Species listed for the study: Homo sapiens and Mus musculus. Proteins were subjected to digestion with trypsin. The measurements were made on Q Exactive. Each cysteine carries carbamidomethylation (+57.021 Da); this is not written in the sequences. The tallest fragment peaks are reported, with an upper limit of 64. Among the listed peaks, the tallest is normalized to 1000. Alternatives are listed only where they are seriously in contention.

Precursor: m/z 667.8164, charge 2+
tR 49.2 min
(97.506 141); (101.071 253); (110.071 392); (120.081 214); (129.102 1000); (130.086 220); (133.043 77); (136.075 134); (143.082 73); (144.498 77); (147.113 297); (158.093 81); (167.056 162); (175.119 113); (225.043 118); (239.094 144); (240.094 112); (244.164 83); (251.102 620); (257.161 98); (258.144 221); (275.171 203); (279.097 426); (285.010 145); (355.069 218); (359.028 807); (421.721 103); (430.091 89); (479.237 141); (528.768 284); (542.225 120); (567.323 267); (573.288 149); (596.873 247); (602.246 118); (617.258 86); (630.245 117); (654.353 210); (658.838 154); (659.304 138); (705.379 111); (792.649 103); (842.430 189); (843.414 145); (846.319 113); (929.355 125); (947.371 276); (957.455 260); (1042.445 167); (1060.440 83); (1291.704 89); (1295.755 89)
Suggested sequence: DYVDHSETLQK (prob. 99%)
Modified residues: none | Elemental formula: C57H87N15O22 | Error: +2.4 ppm | Intensity explained: 57% | Bonds covered: 8 of 10 | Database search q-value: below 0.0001 | Observed mass: 1333.618 Da | Order not shown by the fragments: D1-Y2, S6-E7
Identified fragments:
ion	m/z
immonium Q	101.071
immonium H	110.071
y1-H2O+	129.102
y1-NH3+	130.086
immonium Y	136.075
y1+	147.113
a2+	251.102
y2-H2O+	257.161
y2-NH3+	258.144
y2+	275.171
b2+	279.097
y7++	421.721
y8++	479.237
y9++	528.768
b5+	630.245
parent-NH3++	659.304
y6+	705.379
y7+	842.430
b7+	846.319
b8-H2O+	929.355
b8+	947.371
y8+	957.455
b9-H2O+	1042.445
b9+	1060.440